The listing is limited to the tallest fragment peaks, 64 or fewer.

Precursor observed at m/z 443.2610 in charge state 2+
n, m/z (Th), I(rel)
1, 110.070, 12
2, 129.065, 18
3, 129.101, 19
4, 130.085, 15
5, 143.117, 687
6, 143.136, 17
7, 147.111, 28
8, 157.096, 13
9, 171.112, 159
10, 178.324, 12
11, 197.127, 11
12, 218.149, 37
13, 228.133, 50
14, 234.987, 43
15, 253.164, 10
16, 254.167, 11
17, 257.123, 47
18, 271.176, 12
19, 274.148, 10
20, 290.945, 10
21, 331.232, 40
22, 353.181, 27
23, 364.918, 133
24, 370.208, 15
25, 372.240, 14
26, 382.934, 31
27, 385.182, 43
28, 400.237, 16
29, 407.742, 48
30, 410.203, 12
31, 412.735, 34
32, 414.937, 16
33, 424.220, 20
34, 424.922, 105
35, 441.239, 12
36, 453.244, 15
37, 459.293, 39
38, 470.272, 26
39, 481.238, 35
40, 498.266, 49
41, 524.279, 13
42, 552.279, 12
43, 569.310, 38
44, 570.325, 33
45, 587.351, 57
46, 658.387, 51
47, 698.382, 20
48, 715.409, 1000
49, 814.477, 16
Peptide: AVGAQQLAK
P(correct): 99%
Alternatives: none close
Mods: none; Molecular formula: C38H68N12O12; Error: -0.6 ppm; Matched intensity: 77%; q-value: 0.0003; Precursor neutral mass: 884.507 Da; Residues the ladder does not order: none
Ion assignments: 715.409 [y7], 143.117 [a2], 171.112 [b2], 587.351 [y5], 658.387 [y6], 228.133 [b3], 407.742 [y8²⁺], 257.123 [internal QQ], 385.182 [internal GAQQ], 331.232 [y3], 459.293 [y4], 218.149 [y2], 570.325 [y5-NH3], 147.111 [y1], 698.382 [y7-NH3], 129.101 [y1-H2O], 129.065 [internal GA], 814.477 [y8], 130.085 [y1-NH3], 370.208 [internal QQL], 157.096 [internal VG], 410.203 [b5-NH3]

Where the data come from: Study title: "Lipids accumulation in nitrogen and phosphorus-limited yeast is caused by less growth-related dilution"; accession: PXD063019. The study covers Yarrowia lipolytica and Rhodotorula toruloides. The sample: strain: IFO0880; material: cells; method: label-free data-dependent acquisition, Orbitrap Fusion Lumos. The proteins underwent trypsin digestion. Fragmentation used: HCD.